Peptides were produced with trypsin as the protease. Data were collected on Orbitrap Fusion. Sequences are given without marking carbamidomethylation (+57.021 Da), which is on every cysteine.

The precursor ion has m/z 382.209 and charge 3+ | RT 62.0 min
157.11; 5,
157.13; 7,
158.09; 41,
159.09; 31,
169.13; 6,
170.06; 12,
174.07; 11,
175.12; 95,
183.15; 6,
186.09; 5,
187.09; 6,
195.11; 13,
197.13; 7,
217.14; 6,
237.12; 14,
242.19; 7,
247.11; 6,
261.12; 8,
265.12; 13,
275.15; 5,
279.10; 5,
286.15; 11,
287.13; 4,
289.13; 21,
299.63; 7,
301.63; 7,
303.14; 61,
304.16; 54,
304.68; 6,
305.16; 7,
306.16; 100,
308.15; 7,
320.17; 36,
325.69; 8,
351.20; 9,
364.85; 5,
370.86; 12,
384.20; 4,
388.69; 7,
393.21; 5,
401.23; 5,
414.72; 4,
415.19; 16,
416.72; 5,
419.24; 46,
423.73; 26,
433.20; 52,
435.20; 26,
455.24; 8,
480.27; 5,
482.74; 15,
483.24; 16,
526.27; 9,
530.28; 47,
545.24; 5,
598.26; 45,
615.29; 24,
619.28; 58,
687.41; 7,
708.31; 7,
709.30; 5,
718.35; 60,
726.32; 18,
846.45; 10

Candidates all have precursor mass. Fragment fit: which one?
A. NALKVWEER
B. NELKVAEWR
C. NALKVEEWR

A: NALKVWEER. Matches (b and y ions) = 9 for A, 1 for B and 7 for C.

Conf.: 0.99
What each peak is:
| m/z | ion |
|---|---|
| 157.11 | y_1-H2O |
| 158.09 | a_2 |
| 159.09 | immonium W |
| 175.12 | y_1 |
| 186.09 | b_2 |
| 242.19 | int(LK) |
| 286.15 | y_2-H2O |
| 301.63 | y_4-NH3++ |
| 304.16 | y_2 |
| 414.72 | y_6-H2O++ |
| 415.19 | y_3-H2O |
| 423.73 | y_6++ |
| 433.20 | y_3 |
| 480.27 | y_7++ |
| 619.28 | y_4 |
| 718.35 | y_5 |
| 846.45 | y_6 |
Probably co-isolated: YRYDQLMR, charge 3, m/z 382.19; its peaks: y_2 306.16, b_2 320.17, y_3 419.24, b_3 483.24, b_4 598.26, b_5 726.32